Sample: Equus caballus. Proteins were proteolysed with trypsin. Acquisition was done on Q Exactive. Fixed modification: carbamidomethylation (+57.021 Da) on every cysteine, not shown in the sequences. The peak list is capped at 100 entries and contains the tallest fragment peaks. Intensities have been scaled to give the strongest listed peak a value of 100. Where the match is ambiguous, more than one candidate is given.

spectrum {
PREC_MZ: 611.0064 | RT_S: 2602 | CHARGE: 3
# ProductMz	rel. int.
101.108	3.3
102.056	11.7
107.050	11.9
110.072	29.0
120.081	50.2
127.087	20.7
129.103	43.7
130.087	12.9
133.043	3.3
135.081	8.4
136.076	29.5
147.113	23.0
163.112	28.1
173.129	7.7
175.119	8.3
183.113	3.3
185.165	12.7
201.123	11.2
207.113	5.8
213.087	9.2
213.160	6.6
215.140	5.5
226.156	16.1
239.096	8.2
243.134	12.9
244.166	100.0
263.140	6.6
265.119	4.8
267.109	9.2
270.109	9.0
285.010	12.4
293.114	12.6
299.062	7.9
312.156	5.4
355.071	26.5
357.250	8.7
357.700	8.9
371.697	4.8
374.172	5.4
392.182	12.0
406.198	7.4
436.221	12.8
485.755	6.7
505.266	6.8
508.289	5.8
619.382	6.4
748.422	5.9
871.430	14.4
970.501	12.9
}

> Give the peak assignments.
147.11,y1 +K
244.17,y2 +P
357.25,y3 +L
619.38,y5 +YV
748.42,y6 +E
508.29,b4
371.70,b6(2+) +SF
871.43,b7 +E
436.22,b7(2+)
970.50,b8 +V
485.76,b8(2+)
129.10,y1-H2O
130.09,y1-NH3
226.16,y2-H2O
101.11,a1
185.17,int VI-CO
213.16,int VI
215.14,int IE-CO
243.13,int IE
263.14,int YV
265.12,int EY-CO
267.11,int EH
293.11,int EY
374.17,int EYV-H2O
392.18,int EYV
406.20,int IEY
505.27,int VIEY
102.06,imm E
110.07,imm H
120.08,imm F
136.08,imm Y

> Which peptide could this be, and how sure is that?
KIEHSFEVIEYVLPK - 0.99

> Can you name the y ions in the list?
y1, y2, y3, y5 and y6.

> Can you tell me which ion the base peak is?
At m/z 244.166: y2, corresponding to the last 2 residues (PK), charge 1+.